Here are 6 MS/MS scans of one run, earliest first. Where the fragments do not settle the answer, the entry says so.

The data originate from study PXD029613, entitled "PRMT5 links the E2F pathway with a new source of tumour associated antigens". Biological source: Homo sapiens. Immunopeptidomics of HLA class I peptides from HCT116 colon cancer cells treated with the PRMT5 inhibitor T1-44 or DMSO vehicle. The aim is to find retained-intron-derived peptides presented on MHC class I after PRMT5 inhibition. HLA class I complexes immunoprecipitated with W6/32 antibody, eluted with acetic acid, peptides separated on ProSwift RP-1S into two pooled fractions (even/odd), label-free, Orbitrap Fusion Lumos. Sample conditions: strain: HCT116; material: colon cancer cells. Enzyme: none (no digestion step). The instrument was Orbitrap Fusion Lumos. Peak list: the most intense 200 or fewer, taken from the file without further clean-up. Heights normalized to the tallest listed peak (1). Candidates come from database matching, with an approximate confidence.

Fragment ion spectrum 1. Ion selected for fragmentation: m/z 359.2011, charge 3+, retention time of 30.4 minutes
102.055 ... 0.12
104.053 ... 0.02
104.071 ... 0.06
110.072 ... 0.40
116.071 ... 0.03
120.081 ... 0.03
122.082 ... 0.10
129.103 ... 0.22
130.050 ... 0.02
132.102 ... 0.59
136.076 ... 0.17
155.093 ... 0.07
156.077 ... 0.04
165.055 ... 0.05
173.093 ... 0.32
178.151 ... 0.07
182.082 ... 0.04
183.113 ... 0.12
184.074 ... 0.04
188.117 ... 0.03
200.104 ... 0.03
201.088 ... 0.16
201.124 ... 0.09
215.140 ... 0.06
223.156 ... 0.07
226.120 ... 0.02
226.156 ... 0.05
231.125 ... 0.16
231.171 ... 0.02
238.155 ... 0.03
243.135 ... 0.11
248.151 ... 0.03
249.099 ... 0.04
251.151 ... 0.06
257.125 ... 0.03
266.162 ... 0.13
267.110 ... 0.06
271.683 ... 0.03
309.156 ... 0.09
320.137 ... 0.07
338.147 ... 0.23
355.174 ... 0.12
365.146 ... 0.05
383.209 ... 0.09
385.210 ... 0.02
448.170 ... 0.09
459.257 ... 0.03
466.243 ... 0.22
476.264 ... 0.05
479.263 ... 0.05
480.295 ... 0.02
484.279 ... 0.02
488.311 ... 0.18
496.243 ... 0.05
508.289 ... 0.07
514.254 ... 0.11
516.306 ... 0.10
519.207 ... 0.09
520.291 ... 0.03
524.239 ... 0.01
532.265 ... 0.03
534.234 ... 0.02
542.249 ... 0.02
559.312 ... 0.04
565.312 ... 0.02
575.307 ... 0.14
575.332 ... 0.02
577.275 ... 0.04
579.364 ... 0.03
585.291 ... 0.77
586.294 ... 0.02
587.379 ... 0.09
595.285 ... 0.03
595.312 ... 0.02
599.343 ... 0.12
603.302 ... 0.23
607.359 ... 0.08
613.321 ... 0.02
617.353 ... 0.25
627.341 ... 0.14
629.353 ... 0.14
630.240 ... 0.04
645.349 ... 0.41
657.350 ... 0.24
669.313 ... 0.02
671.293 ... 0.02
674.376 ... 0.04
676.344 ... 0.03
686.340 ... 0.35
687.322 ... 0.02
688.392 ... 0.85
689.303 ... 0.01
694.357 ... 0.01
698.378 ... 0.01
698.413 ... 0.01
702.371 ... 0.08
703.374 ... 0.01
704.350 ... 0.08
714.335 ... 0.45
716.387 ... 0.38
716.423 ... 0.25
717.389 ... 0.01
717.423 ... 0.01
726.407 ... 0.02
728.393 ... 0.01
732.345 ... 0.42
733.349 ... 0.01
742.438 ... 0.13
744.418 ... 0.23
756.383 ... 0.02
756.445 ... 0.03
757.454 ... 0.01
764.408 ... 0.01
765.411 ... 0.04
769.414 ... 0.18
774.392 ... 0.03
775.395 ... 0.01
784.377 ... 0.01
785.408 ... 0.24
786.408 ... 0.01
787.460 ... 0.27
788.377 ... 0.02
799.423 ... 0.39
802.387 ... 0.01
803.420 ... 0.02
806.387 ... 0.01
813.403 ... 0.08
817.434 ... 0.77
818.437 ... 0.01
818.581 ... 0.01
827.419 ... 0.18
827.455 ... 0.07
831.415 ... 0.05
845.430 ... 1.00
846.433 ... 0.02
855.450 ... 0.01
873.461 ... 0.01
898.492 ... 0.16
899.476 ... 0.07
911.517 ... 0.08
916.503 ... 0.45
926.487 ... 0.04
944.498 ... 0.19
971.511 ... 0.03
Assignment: AEHKHIEVI (very strong, 99%)
Assigned peaks: 102.055 [imm E] | 110.072 [imm H] | 132.102 [y(1)] | 173.093 [a(2)] | 201.088 [b(2)] | 231.171 [y(2)] | 320.137 [b(3)-18] | 338.147 [b(3)] | 466.243 [b(4)] | 479.263 [internal-HIEV] | 508.289 [internal-KHIE] | 516.306 [internal-HKHI] | 532.265 [internal-EHKH] | 575.307 [a(5)] | 585.291 [b(5)-18] | 586.294 [b(5)-18 M+1] | 603.302 [b(5)] | 688.392 [a(6)] | 698.378 [b(6)-18] | 716.387 [b(6)] | 717.389 [b(6) M+1] | 817.434 [a(7)] | 818.437 [a(7) M+1] | 827.419 [b(7)-18] | 845.430 [b(7)] | 846.433 [b(7) M+1] | 916.503 [a(8)] | 926.487 [b(8)-18] | 944.498 [b(8)]

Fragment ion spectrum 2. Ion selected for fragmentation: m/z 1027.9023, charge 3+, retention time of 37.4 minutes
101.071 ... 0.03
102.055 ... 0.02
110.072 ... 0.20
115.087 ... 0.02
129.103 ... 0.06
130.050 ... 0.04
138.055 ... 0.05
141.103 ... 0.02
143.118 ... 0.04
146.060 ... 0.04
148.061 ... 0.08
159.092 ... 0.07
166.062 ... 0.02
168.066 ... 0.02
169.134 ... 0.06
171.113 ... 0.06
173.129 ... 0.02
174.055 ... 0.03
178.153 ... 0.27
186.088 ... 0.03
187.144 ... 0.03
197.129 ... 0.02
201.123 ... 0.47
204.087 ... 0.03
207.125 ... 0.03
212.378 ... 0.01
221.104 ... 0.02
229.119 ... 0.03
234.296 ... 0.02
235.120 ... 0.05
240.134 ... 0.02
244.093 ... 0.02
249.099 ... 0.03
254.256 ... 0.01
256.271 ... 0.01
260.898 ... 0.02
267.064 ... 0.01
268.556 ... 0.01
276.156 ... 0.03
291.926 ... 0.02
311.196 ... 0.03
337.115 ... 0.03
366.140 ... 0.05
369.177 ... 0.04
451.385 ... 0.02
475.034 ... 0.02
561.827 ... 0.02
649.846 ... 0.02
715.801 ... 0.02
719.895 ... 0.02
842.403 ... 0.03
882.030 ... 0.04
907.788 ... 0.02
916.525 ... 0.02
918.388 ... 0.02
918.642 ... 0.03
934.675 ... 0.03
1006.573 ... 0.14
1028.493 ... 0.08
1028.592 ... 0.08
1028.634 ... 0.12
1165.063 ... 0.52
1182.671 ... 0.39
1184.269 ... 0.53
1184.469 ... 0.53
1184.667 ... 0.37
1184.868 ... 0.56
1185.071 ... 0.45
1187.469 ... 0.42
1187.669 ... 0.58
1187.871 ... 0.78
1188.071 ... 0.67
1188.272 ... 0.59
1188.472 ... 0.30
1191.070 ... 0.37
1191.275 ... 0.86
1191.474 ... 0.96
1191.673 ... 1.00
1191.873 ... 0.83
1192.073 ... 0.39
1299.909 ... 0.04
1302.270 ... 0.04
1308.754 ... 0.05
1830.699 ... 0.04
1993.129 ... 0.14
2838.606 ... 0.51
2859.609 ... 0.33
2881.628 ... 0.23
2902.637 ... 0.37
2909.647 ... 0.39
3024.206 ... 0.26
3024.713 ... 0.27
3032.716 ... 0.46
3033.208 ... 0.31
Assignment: unassigned

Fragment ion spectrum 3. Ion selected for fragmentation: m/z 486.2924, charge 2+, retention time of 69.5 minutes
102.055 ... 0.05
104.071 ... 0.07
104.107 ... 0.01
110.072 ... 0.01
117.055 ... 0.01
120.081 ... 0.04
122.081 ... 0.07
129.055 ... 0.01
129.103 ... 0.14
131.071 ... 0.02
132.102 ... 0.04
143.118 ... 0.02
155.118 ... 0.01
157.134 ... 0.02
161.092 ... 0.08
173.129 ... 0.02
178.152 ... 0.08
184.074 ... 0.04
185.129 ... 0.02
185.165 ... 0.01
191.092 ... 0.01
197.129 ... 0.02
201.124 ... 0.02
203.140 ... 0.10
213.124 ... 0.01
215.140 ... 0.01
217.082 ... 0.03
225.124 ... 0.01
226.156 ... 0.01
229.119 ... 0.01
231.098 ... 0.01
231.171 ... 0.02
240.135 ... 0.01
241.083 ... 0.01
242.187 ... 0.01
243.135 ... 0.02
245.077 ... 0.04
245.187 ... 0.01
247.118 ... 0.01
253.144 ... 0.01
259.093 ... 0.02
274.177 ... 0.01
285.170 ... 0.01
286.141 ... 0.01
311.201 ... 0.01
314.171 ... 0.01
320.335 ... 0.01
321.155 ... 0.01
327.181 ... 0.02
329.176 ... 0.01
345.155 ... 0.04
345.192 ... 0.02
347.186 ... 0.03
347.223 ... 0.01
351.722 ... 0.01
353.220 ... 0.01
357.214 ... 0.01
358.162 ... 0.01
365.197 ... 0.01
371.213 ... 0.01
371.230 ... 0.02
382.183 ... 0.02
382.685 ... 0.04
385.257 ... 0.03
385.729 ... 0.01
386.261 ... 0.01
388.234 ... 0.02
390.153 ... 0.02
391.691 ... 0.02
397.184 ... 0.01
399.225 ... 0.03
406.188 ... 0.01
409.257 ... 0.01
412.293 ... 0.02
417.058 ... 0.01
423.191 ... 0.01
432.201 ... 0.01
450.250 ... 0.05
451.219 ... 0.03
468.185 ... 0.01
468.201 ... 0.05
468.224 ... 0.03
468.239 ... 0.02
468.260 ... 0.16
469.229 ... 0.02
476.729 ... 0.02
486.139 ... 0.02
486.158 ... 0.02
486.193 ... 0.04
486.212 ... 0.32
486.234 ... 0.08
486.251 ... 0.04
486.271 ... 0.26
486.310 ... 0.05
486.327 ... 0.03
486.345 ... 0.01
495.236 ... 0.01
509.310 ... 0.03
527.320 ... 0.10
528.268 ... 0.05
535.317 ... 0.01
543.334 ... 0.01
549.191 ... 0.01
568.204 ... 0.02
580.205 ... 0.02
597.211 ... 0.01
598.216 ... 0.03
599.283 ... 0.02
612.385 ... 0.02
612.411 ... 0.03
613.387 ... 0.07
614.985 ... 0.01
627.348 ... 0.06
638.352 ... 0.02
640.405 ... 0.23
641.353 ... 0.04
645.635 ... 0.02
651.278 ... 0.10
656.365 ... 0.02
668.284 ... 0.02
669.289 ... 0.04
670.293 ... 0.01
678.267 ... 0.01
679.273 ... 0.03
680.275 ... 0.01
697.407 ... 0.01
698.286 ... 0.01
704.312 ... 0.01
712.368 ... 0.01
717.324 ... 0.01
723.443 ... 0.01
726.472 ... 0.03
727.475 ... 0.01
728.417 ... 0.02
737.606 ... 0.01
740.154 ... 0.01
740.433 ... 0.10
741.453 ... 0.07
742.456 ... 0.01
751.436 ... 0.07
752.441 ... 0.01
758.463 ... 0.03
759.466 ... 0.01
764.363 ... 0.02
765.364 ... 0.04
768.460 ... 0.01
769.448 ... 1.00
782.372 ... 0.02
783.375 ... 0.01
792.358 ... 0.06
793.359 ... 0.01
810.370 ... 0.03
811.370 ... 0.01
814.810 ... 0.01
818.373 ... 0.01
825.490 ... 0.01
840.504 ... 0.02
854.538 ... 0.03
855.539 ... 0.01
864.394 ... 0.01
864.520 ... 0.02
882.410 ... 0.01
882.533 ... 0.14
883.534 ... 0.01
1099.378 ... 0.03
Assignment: KLGLDIEIA (strong, 95%)
Assigned peaks: 102.055 [imm E] | 185.129 [y(2)-18] | 203.140 [y(2)] | 242.187 [b(2)] | 286.141 [internal-GLD] | 314.171 [y(3)-18] | 358.162 [internal-DIE] | 399.225 [internal-LGLD] | 412.293 [b(4)] | 509.310 [b(5)-18] | 527.320 [b(5)] | 612.411 [a(6)] | 640.405 [b(6)] | 741.453 [a(7)] | 742.456 [a(7) M+1] | 751.436 [b(7)-18] | 752.441 [b(7)-18 M+1] | 769.448 [b(7)] | 854.538 [a(8)] | 855.539 [a(8) M+1] | 864.520 [b(8)-18] | 882.533 [b(8)] | 883.534 [b(8) M+1]

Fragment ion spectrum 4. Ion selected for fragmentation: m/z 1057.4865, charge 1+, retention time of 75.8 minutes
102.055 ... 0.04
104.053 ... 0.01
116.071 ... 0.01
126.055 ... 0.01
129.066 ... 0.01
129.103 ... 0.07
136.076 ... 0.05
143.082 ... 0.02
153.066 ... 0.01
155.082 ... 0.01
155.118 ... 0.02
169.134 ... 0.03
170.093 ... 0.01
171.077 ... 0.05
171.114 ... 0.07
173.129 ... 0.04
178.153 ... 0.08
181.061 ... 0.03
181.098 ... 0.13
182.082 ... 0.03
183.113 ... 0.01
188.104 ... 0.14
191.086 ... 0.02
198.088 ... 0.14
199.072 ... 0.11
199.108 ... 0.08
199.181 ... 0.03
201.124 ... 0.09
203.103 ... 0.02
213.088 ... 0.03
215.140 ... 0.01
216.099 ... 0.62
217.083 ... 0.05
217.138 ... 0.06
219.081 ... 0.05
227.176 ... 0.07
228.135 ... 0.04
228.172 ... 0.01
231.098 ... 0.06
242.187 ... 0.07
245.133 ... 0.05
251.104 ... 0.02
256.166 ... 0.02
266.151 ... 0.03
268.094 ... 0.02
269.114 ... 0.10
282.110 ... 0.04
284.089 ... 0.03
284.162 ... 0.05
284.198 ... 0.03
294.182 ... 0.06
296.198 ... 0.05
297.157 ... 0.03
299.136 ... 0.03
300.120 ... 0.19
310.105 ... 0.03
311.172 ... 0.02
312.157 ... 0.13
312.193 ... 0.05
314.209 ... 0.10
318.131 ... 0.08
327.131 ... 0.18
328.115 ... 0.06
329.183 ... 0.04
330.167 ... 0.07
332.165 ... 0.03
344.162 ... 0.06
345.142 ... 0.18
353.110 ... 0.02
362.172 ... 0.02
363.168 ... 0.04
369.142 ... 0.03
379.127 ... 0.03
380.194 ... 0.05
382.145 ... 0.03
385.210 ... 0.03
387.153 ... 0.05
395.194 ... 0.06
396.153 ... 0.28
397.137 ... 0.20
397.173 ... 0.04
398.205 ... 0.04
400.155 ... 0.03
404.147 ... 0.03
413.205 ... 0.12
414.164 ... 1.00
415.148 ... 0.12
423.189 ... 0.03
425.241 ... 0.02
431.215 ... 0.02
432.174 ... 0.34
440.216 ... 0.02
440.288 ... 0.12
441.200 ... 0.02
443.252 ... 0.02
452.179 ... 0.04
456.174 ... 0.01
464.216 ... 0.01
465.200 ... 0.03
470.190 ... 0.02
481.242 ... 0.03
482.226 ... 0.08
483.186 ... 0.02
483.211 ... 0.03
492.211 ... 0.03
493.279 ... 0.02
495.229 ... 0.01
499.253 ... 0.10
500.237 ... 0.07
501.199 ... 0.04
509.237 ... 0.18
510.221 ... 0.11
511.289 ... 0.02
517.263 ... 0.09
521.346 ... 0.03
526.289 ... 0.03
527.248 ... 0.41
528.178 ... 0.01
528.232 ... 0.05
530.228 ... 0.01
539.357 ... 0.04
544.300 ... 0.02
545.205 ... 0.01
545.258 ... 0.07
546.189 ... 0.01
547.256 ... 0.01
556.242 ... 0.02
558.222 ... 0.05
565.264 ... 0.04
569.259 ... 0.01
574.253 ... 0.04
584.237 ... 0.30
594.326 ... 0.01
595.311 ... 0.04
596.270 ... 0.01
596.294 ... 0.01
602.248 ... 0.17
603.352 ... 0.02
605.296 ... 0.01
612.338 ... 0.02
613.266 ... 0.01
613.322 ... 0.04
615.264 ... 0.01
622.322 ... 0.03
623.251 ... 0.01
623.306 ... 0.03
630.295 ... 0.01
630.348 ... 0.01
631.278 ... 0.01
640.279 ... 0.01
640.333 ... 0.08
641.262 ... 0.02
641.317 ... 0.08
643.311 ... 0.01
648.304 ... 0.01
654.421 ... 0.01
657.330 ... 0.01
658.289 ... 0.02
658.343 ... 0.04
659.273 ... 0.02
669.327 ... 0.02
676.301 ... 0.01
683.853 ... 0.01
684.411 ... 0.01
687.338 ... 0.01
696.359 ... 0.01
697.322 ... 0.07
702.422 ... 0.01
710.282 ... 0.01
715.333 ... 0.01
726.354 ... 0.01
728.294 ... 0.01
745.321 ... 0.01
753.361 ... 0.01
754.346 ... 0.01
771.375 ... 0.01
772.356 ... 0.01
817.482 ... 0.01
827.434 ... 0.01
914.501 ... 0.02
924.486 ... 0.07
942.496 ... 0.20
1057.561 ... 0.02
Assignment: NTESILMSY (strong, 95%)
Assigned peaks: 102.055 [imm E] | 104.053 [imm M] | 136.076 [imm Y] | 182.082 [y(1)] | 188.104 [a(2)] | 216.099 [b(2)] | 251.104 [y(2)-18] | 269.114 [y(2)] | 296.198 [internal-SIL-18] | 300.120 [internal-TES-18] | 312.157 [internal-ESI-18] | 314.209 [internal-SIL] | 318.131 [internal-TES] | 330.167 [internal-ESI] | 332.165 [internal-LMS] | 345.142 [b(3)] | 382.145 [y(3)-18] | 400.155 [y(3)] | 414.164 [b(4)-18] | 415.148 [b(4)-17] | 431.215 [internal-TESI] | 432.174 [b(4)] | 443.252 [internal-ESIL] | 495.229 [y(4)-18] | 517.263 [a(5)] | 527.248 [b(5)-18] | 528.232 [b(5)-17] | 545.258 [b(5)] | 630.348 [a(6)] | 640.333 [b(6)-18] | 641.317 [b(6)-17] | 658.343 [b(6)] | 771.375 [b(7)-18] | 772.356 [b(7)-17]

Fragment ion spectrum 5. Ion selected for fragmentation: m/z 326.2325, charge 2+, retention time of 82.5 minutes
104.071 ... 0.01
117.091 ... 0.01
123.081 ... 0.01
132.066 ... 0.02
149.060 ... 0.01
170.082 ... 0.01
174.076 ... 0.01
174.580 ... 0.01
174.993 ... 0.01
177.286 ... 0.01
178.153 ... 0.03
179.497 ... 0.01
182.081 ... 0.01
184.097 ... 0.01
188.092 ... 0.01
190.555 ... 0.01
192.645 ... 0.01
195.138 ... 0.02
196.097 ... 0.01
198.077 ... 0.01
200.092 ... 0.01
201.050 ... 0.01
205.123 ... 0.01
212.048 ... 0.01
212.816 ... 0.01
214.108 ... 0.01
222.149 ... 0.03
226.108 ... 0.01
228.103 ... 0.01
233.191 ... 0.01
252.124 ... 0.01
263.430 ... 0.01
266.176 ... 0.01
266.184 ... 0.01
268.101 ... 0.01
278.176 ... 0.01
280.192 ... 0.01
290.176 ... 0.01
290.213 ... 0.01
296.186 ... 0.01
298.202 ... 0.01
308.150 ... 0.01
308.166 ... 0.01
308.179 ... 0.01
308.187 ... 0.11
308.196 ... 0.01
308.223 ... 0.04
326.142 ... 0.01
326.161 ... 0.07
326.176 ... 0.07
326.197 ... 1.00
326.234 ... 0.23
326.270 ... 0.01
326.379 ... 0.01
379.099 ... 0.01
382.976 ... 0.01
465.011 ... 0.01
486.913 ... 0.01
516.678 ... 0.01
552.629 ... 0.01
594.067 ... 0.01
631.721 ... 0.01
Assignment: no reliable match

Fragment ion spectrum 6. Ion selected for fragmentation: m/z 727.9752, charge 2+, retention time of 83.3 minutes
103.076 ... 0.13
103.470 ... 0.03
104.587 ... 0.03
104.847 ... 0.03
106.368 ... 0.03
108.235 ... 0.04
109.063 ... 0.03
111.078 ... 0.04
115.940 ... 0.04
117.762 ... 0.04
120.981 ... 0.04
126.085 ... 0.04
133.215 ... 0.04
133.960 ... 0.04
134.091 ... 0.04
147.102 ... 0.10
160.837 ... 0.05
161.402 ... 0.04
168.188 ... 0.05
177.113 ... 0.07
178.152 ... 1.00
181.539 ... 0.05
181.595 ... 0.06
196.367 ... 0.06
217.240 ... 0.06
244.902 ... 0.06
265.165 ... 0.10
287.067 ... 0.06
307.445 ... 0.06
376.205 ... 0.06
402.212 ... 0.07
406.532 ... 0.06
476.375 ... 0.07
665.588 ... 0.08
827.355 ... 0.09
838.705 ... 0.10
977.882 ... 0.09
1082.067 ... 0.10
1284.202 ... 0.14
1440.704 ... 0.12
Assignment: unknown